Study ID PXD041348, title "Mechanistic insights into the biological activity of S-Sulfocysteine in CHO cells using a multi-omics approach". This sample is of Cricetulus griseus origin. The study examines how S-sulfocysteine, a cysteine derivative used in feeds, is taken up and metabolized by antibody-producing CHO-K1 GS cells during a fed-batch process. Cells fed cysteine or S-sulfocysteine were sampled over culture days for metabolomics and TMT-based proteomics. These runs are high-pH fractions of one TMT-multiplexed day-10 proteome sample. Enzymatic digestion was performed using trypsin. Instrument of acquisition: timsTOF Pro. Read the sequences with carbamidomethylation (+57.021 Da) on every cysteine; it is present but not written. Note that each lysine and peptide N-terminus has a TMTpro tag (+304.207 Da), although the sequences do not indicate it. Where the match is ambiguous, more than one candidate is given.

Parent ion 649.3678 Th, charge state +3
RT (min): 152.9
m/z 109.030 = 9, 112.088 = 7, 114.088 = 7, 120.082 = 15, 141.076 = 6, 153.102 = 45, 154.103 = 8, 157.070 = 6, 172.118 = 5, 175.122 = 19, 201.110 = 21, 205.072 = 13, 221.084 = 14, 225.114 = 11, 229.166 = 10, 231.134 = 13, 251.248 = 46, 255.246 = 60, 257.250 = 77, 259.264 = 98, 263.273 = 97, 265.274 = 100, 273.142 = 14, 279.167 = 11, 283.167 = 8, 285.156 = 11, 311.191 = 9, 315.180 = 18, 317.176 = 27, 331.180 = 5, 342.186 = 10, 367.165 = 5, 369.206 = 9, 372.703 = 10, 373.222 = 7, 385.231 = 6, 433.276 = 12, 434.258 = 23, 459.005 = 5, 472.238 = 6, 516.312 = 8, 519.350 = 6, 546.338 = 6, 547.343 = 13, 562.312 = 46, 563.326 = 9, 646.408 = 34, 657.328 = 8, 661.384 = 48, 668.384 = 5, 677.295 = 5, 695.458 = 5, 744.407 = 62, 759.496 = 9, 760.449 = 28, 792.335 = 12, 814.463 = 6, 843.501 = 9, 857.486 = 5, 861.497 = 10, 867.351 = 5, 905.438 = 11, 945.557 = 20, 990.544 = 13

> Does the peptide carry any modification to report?
No.

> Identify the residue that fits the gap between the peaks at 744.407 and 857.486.
Delta = 113.079; match: leucine or isoleucine (L/I) (residue mass 113.084).

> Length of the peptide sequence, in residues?
14 residues long.

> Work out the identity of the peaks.
imm. R-NH3 112.09, y1 175.12, y5-H2O^2 315.18, internal IPM 342.19, y6^2 372.70, b1 433.28, y4 516.31, b2 562.31, b3 661.38, y6 744.41, b4 760.45, b5-H2O 843.50, y7 857.49, b5 861.50, b6 990.54

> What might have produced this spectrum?
QEVVTEVIPMLEVR, 0.99

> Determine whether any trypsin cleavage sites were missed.
Zero missed sites.